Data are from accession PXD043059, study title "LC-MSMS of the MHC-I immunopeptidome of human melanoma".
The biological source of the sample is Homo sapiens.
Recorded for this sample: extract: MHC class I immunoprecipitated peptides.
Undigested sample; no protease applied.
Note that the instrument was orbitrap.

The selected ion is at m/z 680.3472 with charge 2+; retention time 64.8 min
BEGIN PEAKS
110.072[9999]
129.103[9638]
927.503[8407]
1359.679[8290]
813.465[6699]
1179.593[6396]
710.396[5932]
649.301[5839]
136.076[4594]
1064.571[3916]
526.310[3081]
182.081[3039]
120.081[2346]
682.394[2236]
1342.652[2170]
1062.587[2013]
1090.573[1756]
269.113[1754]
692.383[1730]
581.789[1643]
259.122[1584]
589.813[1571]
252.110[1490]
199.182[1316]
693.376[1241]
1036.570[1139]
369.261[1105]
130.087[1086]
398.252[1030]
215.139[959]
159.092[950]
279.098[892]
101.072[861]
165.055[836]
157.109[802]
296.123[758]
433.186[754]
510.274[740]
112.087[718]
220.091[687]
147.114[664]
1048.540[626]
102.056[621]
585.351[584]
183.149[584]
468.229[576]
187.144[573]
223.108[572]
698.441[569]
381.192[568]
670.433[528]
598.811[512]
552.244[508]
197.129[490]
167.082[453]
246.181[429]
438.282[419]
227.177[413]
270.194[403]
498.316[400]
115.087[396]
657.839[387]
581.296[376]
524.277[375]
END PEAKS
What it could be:
1) RLPAFLDNHNY, firm
Mods: none; Molecular formula: C62H90N18O17; Precursor error: +4.9 ppm; Bond coverage: 8 of 10; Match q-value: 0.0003; Observed mass: 1358.680 Da; Order not shown by the fragments: R1-L2, P3-A4
Peak labels:
BEGIN PEAKS
110.072[9999] [imm. H]
129.103[9638] [n/a]
927.503[8407] [b(8)]
1359.679[8290] [parent]
813.465[6699] [b(7)]
1179.593[6396] [n/a]
710.396[5932] [n/a]
649.301[5839] [n/a]
136.076[4594] [imm. Y]
1064.571[3916] [b(9)]
526.310[3081] [n/a]
182.081[3039] [y(1)]
120.081[2346] [imm. F]
682.394[2236] [n/a]
1342.652[2170] [n/a]
1062.587[2013] [n/a]
1090.573[1756] [n/a]
269.113[1754] [n/a]
692.383[1730] [n/a]
581.789[1643] [n/a]
259.122[1584] [n/a]
589.813[1571] [b(10)²⁺]
252.110[1490] [n/a]
199.182[1316] [n/a]
693.376[1241] [n/a]
1036.570[1139] [a(9)]
369.261[1105] [n/a]
130.087[1086] [n/a]
398.252[1030] [n/a]
215.139[959] [n/a]
159.092[950] [n/a]
279.098[892] [y(2)-NH3]
101.072[861] [n/a]
165.055[836] [n/a]
157.109[802] [n/a]
296.123[758] [y(2)]
433.186[754] [y(3)]
510.274[740] [n/a]
112.087[718] [imm. R-NH3]
220.091[687] [n/a]
147.114[664] [n/a]
1048.540[626] [n/a]
102.056[621] [n/a]
585.351[584] [b(5)]
183.149[584] [n/a]
468.229[576] [n/a]
187.144[573] [n/a]
223.108[572] [n/a]
698.441[569] [b(6)]
381.192[568] [n/a]
670.433[528] [n/a]
598.811[512] [n/a]
552.244[508] [n/a]
197.129[490] [n/a]
167.082[453] [n/a]
246.181[429] [n/a]
438.282[419] [b(4)]
227.177[413] [n/a]
270.194[403] [b(2)]
498.316[400] [n/a]
115.087[396] [n/a]
657.839[387] [n/a]
581.296[376] [b(10)-NH3²⁺]
524.277[375] [b(9)-NH3²⁺]
END PEAKS